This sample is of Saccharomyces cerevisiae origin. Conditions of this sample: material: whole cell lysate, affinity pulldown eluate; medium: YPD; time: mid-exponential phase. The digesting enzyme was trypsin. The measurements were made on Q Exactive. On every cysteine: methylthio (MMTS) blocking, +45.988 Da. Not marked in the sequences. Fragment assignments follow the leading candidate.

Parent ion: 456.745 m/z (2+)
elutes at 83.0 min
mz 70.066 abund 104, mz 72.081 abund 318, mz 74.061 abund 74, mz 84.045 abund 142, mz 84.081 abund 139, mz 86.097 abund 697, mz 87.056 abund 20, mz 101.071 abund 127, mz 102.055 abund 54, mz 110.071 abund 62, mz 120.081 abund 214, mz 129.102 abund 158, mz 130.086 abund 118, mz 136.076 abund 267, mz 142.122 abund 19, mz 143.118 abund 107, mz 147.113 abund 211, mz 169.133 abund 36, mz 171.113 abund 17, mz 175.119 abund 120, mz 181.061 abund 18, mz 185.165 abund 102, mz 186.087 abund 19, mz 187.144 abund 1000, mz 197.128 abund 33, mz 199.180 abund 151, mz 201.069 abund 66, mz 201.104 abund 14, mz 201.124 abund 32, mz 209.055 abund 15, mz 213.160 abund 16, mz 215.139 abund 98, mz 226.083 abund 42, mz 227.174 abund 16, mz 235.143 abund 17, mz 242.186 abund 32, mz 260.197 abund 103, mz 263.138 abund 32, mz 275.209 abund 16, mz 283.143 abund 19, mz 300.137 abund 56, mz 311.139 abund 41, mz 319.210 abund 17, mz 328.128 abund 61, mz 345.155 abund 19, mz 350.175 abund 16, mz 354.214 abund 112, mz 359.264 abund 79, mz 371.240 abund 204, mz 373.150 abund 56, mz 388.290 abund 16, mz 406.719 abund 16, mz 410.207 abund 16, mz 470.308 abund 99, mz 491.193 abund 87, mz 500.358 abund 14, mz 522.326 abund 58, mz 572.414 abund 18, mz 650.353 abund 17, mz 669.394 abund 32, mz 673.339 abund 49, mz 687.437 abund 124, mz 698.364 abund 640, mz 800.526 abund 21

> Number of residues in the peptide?
Number of residues: 7.

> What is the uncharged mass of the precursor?
A neutral mass of 911.475 Da follows from (m/z − 1.00728) × 2.

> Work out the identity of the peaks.
147.113 -> y1 +K; 260.197 -> y2 +I; 359.264 -> y3 +V; 522.326 -> y4 +Y; 669.394 -> y5 +F; 129.102 -> y1-H2O; 130.086 -> y1-NH3; 242.186 -> y2-H2O; 226.083 -> b2-H2O; 373.150 -> b3-H2O; 102.055 -> a1; 410.207 -> internal FYV; 72.081 -> imm(V); 84.045 -> imm(E-H2O); 84.081 -> imm(K-NH3); 86.097 -> imm(L/I); 87.056 -> imm(N); 120.081 -> imm(F); 136.076 -> imm(Y)

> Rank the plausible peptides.
ENFYVIK, probability 98%

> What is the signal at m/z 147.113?
The identity of the m/z 147.113 peak is y1: the last residue (K), charge 1+.